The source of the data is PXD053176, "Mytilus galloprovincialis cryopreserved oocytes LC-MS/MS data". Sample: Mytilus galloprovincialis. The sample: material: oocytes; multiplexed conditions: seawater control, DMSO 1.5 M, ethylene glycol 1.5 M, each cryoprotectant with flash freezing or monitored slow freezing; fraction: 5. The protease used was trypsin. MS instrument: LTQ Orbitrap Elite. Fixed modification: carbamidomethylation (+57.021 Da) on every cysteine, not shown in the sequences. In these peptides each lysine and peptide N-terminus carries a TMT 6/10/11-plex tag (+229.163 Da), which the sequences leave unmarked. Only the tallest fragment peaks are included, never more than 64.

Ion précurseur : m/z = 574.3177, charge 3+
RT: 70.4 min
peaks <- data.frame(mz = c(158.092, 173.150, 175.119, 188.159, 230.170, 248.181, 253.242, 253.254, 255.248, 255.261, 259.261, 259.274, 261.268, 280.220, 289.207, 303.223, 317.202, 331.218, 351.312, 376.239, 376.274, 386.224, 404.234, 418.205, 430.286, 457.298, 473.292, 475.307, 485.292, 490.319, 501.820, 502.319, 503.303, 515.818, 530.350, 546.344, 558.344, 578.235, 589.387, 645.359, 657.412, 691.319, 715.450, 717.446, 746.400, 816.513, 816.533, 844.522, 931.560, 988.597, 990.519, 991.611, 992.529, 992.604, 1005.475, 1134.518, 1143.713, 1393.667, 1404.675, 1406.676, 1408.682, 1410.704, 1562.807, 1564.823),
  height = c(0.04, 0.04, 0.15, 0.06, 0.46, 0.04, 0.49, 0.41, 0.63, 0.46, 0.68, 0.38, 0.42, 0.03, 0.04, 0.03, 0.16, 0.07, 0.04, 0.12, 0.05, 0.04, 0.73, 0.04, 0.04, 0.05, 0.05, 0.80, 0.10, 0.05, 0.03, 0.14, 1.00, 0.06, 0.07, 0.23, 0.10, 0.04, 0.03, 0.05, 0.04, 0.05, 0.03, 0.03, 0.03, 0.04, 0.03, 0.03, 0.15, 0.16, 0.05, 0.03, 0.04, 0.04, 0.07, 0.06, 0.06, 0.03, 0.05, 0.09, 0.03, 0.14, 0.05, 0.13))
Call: KEGASVLCGGER
How sure: 0.90
Modified residues: only the fixed ones | Formula: C66[13C]8H127N19[15N]2O23S | Calculated mass: 1719.9343 Da | Precursor mass error: -1.8 ppm | Share of listed intensity explained: 12% | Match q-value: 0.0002 | Residues whose order the peaks leave open: G3-A4, G9-E11
Assignments:
158.092 → y1-NH3
175.119 → y1
230.170 → tag ion
418.205 → y4
515.818 → b6^2
578.235 → y5
691.319 → y6
816.533 → a4
844.522 → b4
931.560 → b5
1005.475 → y10
1134.518 → y11
1143.713 → b7